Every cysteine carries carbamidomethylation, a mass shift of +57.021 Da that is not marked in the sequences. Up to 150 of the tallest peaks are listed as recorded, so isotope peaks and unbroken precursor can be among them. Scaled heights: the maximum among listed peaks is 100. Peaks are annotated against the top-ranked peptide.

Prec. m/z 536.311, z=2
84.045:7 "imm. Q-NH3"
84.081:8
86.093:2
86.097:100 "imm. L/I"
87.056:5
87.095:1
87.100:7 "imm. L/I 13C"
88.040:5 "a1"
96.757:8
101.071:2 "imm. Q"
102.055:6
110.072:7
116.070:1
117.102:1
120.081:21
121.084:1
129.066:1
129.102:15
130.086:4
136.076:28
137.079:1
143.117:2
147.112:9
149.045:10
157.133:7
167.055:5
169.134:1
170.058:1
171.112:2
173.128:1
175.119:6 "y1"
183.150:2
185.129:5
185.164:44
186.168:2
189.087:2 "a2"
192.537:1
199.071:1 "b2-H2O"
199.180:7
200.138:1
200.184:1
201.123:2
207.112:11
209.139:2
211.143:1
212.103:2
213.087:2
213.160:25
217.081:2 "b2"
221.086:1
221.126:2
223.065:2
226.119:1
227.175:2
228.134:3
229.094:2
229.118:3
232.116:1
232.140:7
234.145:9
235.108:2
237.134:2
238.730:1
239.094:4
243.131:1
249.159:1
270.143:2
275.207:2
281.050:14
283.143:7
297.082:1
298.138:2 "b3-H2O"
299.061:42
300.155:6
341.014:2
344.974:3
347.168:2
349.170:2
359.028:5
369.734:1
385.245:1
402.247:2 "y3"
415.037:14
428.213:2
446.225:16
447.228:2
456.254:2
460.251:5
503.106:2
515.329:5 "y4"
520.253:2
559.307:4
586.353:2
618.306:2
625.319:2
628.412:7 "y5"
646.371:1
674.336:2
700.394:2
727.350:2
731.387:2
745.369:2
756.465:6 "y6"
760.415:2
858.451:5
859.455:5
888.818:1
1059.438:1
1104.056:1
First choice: DTVQLLVQR
Chance of being right: 0.98
PTMs: none
Formula: C46H82N14O15
Bond coverage: 6 of 8
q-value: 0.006
From protein: Uncharacterized protein (TRIADDRAFT_53777, B3RQ50)
Neutral mass: 1070.607 Da
Order not fixed by the main ion series: D1-T2, V7-Q8

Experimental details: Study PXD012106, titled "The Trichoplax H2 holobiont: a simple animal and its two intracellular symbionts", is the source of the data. Sampled organism(s): Trichoplax sp. H2. Recorded for this sample: material: whole animals. The proteins had been digested by trypsin. The fragmentation method was HCD, and the measurements were made on Q Exactive.